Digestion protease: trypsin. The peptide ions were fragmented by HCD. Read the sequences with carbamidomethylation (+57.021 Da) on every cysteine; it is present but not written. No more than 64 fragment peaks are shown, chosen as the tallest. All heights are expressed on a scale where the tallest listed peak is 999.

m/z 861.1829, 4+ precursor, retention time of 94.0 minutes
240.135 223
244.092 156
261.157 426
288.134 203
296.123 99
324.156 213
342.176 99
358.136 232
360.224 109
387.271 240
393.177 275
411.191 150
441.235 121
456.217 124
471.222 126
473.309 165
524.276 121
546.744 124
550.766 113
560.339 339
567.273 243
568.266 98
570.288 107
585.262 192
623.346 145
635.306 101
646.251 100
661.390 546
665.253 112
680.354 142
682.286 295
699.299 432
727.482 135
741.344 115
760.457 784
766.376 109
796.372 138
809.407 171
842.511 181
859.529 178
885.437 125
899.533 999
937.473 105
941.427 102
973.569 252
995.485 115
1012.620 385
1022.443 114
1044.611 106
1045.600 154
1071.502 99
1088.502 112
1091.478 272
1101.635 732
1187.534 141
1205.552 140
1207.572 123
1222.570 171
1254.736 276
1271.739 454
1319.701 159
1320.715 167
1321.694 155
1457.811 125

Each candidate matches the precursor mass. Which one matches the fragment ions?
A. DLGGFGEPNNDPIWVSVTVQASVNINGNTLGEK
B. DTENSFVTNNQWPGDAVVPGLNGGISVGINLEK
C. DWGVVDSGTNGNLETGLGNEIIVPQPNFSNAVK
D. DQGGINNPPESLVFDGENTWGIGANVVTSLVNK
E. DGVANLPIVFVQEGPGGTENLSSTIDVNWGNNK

Option D, DQGGINNPPESLVFDGENTWGIGANVVTSLVNK.

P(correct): 99%
Peak labels:
760.457,y7
1101.635,y11
661.390,y6
1271.739,y13
699.299,b7
261.157,y2
560.339,y5
682.286,b7-NH3
1091.478,b11-H2O
973.569,y9
358.136,b4
324.156,internal PPE
288.134,internal TW
585.262,b6
842.511,y8-NH3
859.529,y8
1222.570,b12
473.309,y4
244.092,b2
411.191,internal PPES
1205.552,b12-NH3
796.372,b8
471.222,b5
1457.811,y14
524.276,internal PPESL
1022.443,b10
360.224,y3
1044.611,y10
342.176,internal INN